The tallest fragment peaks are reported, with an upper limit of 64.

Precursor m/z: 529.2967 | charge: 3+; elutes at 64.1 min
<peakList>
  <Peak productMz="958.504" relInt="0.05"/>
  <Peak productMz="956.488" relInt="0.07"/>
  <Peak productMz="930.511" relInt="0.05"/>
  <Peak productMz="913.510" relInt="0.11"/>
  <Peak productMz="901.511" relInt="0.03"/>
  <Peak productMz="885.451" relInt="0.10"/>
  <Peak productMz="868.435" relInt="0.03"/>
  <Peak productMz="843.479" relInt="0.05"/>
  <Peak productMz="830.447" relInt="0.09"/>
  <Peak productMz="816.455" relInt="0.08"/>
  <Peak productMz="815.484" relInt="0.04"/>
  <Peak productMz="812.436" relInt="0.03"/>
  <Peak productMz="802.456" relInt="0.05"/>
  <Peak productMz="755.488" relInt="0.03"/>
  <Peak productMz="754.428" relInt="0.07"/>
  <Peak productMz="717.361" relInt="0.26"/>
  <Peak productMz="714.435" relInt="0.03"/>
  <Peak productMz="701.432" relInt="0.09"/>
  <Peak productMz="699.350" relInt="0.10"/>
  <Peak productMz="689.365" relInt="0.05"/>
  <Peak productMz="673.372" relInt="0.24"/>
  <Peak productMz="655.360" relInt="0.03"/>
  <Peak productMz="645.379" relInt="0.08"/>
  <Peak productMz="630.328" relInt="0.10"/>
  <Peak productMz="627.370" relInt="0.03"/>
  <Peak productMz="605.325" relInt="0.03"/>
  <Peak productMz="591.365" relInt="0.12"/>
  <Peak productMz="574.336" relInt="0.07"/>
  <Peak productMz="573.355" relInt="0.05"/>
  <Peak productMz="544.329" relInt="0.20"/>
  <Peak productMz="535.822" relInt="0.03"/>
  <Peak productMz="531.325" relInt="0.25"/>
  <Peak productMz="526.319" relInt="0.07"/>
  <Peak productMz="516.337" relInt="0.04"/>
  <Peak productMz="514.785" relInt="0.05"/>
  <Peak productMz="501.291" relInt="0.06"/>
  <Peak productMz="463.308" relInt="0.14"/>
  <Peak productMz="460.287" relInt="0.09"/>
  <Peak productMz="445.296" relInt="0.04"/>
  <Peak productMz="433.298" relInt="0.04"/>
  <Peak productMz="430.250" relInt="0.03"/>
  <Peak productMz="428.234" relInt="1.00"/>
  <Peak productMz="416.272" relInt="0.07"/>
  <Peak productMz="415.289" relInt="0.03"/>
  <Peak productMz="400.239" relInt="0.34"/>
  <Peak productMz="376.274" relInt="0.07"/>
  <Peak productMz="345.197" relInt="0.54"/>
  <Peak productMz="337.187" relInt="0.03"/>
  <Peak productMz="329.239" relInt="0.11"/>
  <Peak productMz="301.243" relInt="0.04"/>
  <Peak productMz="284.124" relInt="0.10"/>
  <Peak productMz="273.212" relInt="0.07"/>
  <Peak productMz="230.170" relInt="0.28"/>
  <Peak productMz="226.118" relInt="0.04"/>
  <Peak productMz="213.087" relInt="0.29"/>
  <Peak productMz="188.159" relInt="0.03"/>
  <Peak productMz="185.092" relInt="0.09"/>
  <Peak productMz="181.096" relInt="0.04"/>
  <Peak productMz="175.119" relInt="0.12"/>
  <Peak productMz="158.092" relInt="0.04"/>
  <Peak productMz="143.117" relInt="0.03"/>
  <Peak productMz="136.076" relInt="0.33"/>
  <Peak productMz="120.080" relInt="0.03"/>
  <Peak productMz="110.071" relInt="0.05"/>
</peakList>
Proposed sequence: (tmt)-VSQEPDAVATAIR
Estimated confidence: 99%
Modifications: a TMT 6/10/11-plex tag on the N-terminus | Theoretical neutral mass: 1584.8674 Da | Matched intensity: 32% | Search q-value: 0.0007 | Order not shown by the fragments: T10-I12
Matched peaks: 158.092 = y1-17, 175.119 = y1, 230.170 = tag ion, 284.124 = internal PDA, 301.243 = a1, 329.239 = b1, 416.272 = b2, 460.287 = y4, 516.337 = a3, 526.319 = b3-18, 531.325 = y5, 544.329 = b3, 645.379 = a4, 655.360 = b4-18, 673.372 = b4, 701.432 = y7, 816.455 = y8, 885.451 = b6, 913.510 = y9, 956.488 = b7

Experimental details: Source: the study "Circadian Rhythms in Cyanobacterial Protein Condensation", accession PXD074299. Organism of origin: Synechococcus elongatus PCC 7942 = FACHB-805. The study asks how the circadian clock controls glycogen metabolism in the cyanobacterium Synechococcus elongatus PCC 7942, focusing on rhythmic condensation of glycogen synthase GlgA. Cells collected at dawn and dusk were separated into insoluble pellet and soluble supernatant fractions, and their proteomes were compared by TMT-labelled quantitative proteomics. Sample conditions: strain: PCC 7942; time: dawn; extract: soluble supernatant fraction. The enzyme used for digestion was trypsin. Instrument: Orbitrap Fusion Lumos (fragmentation by HCD).